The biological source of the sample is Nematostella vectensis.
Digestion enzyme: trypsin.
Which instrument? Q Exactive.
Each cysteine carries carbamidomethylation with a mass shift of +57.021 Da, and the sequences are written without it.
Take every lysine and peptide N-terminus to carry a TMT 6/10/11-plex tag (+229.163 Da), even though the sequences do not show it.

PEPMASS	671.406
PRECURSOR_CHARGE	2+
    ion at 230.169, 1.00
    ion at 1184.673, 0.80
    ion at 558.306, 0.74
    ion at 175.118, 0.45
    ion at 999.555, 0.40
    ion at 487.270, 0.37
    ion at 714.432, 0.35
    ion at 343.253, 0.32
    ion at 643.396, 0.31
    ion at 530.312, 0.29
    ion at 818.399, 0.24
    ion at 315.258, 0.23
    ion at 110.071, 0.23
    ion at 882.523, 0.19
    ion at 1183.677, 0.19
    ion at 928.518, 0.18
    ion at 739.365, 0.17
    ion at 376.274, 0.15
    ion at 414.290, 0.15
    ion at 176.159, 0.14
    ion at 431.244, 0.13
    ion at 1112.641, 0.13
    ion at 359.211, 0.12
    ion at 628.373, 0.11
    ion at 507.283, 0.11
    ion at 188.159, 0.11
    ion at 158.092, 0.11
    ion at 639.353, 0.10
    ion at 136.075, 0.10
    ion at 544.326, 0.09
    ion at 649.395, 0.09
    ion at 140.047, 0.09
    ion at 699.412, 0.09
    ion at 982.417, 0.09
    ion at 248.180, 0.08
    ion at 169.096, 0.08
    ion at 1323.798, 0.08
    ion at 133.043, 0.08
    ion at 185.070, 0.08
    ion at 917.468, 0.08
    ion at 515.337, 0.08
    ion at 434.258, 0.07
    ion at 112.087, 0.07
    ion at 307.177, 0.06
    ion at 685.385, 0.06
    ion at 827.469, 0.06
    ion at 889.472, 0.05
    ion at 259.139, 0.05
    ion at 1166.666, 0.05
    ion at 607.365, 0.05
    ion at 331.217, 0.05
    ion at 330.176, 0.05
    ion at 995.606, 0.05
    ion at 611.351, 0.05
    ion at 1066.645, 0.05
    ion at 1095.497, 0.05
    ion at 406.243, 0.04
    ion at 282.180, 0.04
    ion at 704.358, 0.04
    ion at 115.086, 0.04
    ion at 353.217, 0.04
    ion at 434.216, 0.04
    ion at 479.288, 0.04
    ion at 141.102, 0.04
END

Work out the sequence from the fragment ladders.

The neutral mass is 1340.797 Da for the 2+ precursor at m/z 671.406.

Here is the y series, read from the C-terminus and starting from water plus a proton (19.018):
y1 175.118: +156.100 = R
y 628.373: +453.255 = a stretch of undetermined residues
y 699.412: +71.039 = A
y 827.469: +128.057 = Q
y 928.518: +101.049 = T
y 999.555: +71.037 = A
The gap from the last y ion to the whole peptide (MH+) is 342.25, which corresponds to L/I with the terminal +229.16

b ladder as read from the N-terminus, with a proton (1.007) as the base:
b1 343.253: +342.246 = L/I with the terminal +229.16
b2 414.290: +71.037 = A
b3 515.337: +101.047 = T
b4 643.396: +128.059 = Q
b5 714.432: +71.036 = A
b7 882.523: +168.091 = a gap that may be A + P (this step gives no order)
b8 995.606: +113.083 = L/I
b9 1066.645: +71.039 = A
Whole peptide (MH+, less water) minus the last b ion: 257.15 = a gap that may be R + T (this step gives no order)

The complement of y 175.118 lies 101.05 from b 1066.645: T

Putting the steps together: LATQA(168.091 Da)LATR. This is not a full sequence. Each L may be isoleucine.

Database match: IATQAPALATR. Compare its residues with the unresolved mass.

168.091: PA, 168.090 by calculation
Calculated mass 1340.798 Da; observed 1340.797 Da.

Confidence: high
Peaks accounted for:
y1 +R: 175.118
y6: 628.373
y7 +A: 699.412
y8 +Q: 827.469
y9 +T: 928.518
y10 +A: 999.555
b1 +I: 343.253
b2 +A: 414.290
b3 +T: 515.337
b4 +Q: 643.396
b5 +A: 714.432
b7 +PA: 882.523
b8 +L: 995.606
b9 +A: 1066.645
y1-NH3: 158.092
y2-NH3: 259.139
y3-NH3: 330.176
y6-NH3: 611.351
a1: 315.258
int PAL: 282.180
int APAL: 353.217
R-NH3 immonium: 112.087
tag ion: 230.169